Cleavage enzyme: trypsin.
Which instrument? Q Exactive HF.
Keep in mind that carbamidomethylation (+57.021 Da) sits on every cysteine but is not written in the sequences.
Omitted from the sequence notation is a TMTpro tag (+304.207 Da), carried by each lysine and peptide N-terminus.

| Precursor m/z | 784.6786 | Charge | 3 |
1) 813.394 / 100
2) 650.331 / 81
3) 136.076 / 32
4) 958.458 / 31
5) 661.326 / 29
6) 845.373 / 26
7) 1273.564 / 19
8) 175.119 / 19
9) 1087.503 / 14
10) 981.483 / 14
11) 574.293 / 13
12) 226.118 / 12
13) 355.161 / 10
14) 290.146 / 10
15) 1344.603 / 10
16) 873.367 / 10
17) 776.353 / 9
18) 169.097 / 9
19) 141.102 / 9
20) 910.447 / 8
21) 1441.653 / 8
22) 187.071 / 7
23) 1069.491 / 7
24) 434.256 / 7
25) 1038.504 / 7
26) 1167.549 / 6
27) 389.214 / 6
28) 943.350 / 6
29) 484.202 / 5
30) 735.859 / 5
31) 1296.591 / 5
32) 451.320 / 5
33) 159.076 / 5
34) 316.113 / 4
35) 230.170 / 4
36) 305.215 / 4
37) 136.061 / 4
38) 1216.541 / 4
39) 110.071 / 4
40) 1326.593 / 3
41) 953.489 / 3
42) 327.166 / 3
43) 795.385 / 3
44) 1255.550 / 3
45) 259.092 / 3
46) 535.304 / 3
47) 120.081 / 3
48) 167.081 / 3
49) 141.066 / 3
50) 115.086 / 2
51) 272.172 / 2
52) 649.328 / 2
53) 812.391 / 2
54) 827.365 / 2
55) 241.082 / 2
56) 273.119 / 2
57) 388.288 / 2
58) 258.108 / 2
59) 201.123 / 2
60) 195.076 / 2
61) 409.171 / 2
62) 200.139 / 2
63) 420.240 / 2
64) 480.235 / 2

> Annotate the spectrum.
y_1 at 175.119, y_2 at 290.146, y_3 at 389.214, y_5 at 574.293, y_6 at 661.326, y_7 at 776.353, y_8 at 943.350, b_1 at 434.256, b_2 at 535.304, b_3 at 650.331, b_4 at 813.394, b_5 at 910.447, b_6 at 981.483, b_7 at 1038.504, b_8 at 1167.549, b_9 at 1296.591, y_2-NH3 at 273.119, y_8-H3PO4 at 845.373, y_9-H3PO4 at 958.458, y_10-H3PO4 at 1087.503, y_11-H3PO4 at 1216.541, y_12-H3PO4 at 1273.564, y_13-H3PO4 at 1344.603, y_14-H3PO4 at 1441.653, b_4-H2O at 795.385, a_6 at 953.489, internal PA-CO at 141.102, internal GE-CO at 159.076, internal PA at 169.097, internal GE at 187.071, internal PAG at 226.118, internal EE-H2O at 241.082, internal AGE at 258.108, internal EE at 259.092, internal GEE at 316.113, internal PAGE at 355.161, internal PAGEE at 484.202, imm. Y at 136.076, cleaved tag at 305.215

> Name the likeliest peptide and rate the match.
ETDYPAGEELS[Phospho]DSGQVDR
Probability correct: 99%